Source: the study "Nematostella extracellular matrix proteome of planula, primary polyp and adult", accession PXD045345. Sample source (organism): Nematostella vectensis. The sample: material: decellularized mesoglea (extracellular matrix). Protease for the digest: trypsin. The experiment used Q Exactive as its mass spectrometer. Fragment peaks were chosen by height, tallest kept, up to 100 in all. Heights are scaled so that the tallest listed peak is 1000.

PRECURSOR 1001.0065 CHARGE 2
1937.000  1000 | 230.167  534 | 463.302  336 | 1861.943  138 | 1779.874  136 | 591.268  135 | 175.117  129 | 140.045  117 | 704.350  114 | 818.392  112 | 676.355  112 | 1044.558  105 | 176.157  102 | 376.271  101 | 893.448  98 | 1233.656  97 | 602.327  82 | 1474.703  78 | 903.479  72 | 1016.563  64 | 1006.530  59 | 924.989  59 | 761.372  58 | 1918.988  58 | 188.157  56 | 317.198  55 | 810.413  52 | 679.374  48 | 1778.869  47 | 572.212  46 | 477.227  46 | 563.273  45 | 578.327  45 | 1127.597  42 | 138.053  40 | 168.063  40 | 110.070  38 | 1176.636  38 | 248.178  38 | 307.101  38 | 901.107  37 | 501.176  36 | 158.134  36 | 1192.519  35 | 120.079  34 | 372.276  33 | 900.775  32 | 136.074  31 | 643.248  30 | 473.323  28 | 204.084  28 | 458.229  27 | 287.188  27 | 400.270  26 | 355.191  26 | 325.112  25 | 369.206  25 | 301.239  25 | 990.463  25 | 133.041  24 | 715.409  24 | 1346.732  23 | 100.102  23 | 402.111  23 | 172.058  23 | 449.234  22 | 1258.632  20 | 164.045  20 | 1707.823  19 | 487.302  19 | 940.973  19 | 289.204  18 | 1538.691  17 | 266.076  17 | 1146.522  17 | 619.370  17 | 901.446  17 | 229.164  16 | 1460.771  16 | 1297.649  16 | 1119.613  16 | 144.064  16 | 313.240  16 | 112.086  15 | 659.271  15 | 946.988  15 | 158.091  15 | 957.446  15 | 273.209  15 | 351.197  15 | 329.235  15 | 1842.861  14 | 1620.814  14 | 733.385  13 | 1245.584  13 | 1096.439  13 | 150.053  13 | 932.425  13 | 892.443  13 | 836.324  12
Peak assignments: 230.17 = whole tag, 463.30 = y2, 591.27 = b3, 704.35 = b4, 818.39 = b6, 676.36 = a4, 1044.56 = b8, 376.27 = y1, 893.45 = y6-CH4SO, 1233.66 = y10-CH4SO, 1474.70 = b12-CH4SO, 1016.56 = a8, 1006.53 = y7-CH4SO, 761.37 = b5, 317.20 = b1, 810.41 = y5, 679.37 = y4, 477.23 = b2, 563.27 = a3, 578.33 = y3, 1127.60 = b9-CH4SO, 1176.64 = y9-CH4SO, 133.04 = imm C(cam), 1346.73 = y11-CH4SO, 449.23 = a2, 1258.63 = b10-CH4SO, 289.20 = a1, 1538.69 = b12, 1460.77 = y12-CH4SO, 1297.65 = y10, 1119.61 = y8-CH4SO, 957.45 = y6, 1620.81 = y13-CH4SO
Top hit: [TMT6plex]-SC[Carbamidomethyl]NIGGIIM[Oxidation]MTDSK[TMT6plex]
Confidence in the match: high, 98%
Formula: C77[13C]8H147N19[15N]2O27S3; Monoisotopic mass: 2000.0147 Da; Precursor mass error: -8.1 ppm; Bonds covered: 12 of 13; Source protein: 26S proteasome non-ATPase regulatory subunit 1 (NEMVEDRAFT_v1g193603, A7SUA4); Taxon: Nematostella vectensis; Order taken from the database: none